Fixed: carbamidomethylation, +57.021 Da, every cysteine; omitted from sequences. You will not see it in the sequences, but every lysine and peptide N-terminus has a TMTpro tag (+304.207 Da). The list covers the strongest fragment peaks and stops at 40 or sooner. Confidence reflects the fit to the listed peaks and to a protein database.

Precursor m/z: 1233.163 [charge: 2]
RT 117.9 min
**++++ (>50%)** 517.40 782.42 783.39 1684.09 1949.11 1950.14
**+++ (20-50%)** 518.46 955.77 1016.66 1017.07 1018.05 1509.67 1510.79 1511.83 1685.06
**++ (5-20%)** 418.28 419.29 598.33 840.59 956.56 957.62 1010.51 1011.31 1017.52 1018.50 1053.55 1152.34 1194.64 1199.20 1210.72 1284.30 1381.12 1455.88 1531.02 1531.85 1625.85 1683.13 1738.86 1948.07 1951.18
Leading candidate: LVPLLDTGDIIIDGGN[Deamidated]SEYR (25%)
Interpreted peaks: 418.28 is b1 | 517.40 is b2 | 518.46 is b2 isotope | 840.59 is b5 | 955.77 is b6 | 1210.72 is b9-H2O | 1510.79 is y14 | 1511.83 is y14 isotope | 1625.85 is y15 | 1683.13 is b13 | 1738.86 is y16 | 1949.11 is y18 | 1950.14 is y18 isotope

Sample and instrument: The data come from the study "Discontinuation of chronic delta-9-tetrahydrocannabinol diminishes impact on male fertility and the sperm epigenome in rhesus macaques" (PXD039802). The sample material stems from Macaca mulatta. Sample conditions: run type: fraction series; material: seminal fluid; mixed conditions: pre-THC, moderate THC, heavy THC and post-discontinuation samples plus pooled reference. The proteins were cleaved with trypsin. Instrument | Orbitrap Fusion. MS2 resolution: low (0.5 m/z tolerance).